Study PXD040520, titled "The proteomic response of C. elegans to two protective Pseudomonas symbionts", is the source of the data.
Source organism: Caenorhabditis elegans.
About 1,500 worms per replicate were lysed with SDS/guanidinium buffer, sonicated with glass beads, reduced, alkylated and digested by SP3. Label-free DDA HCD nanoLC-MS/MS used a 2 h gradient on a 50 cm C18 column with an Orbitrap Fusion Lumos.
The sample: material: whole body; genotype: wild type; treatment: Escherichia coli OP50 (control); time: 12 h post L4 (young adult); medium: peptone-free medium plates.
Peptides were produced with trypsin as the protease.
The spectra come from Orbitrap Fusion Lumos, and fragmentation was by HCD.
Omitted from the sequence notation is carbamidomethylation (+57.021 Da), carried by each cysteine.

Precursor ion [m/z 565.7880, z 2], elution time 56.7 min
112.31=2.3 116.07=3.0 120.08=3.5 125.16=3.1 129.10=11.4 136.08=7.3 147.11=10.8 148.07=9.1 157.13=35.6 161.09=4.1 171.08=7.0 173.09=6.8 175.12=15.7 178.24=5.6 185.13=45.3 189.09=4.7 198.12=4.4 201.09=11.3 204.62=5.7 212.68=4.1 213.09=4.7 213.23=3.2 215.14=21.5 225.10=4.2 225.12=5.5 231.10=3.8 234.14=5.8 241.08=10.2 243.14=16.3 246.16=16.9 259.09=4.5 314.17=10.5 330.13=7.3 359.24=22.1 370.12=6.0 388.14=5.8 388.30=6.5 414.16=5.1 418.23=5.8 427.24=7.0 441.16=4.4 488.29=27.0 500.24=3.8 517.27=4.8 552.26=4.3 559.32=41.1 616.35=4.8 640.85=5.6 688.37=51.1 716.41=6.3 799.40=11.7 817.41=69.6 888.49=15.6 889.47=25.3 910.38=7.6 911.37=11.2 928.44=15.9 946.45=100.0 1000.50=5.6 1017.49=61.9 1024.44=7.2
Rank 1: LAEEEAELAR, 99%
Theoretical neutral mass: 1129.5615 Da
Precursor mass error: -0.1 ppm
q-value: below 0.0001
From protein: Apical junction molecule ajm-1 (ajm-1, A0A1C3NSL9)
Taxon: Caenorhabditis elegans
Peak assignments: 157.13 a(2), 173.09 internal AE-CO, 175.12 y(1), 185.13 b(2), 201.09 internal AE, 215.14 internal EL-CO, 225.12 internal EL-H2O, 231.10 internal EE-CO, 241.08 internal EE-H2O, 243.14 internal EL, 246.16 y(2), 259.09 internal EE, 314.17 b(3), 330.13 internal AEE, 359.24 y(3), 370.12 internal EEE-H2O, 388.14 internal EEE, 488.29 y(4), 500.24 y(9)-H2O²⁺, 559.32 y(5), 688.37 y(6), 799.40 y(7)-H2O, 817.41 y(7), 928.44 y(8)-H2O, 946.45 y(8), 1017.49 y(9)